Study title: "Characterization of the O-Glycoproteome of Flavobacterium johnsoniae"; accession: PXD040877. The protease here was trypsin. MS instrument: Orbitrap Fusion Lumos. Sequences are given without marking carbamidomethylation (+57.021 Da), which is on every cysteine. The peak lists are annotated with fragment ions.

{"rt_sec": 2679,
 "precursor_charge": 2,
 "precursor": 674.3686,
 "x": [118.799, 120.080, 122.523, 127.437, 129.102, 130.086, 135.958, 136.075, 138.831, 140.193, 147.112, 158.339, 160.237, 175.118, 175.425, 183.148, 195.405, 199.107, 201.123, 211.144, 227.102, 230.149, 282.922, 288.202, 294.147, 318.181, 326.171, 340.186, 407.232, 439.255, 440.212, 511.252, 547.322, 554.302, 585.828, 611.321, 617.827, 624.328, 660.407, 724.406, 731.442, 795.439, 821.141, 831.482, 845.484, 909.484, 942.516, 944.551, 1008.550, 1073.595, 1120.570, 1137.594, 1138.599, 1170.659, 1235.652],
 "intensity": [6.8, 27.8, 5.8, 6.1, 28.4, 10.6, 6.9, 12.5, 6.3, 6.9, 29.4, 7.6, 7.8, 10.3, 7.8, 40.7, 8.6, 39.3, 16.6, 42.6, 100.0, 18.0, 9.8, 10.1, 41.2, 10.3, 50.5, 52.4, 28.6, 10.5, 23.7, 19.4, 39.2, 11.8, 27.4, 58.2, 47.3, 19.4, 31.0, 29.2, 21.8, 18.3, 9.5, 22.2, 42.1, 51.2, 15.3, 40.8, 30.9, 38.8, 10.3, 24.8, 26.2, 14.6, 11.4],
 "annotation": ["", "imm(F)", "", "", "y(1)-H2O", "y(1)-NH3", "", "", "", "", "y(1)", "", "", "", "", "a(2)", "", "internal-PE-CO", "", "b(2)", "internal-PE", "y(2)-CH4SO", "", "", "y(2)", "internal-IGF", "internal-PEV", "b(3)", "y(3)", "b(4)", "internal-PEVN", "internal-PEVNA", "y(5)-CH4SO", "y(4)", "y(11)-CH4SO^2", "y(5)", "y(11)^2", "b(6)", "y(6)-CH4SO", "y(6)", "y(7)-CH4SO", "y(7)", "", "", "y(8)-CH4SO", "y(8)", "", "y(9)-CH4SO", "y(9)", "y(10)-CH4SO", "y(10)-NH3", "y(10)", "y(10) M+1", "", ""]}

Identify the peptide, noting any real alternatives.
LPEVNAIGFLM(ox)K
P(correct): 99%

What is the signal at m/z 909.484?
For m/z 909.484, the assignment is y(8): the last 8 residues (NAIGFLMK), charge 1+.

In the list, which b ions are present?
b2, b3, b4 and b6.

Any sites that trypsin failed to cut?
The peptide contains none.

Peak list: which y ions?
y1, y2, y3, y4, y5, y6, y7, y8, y9, y10 and y11.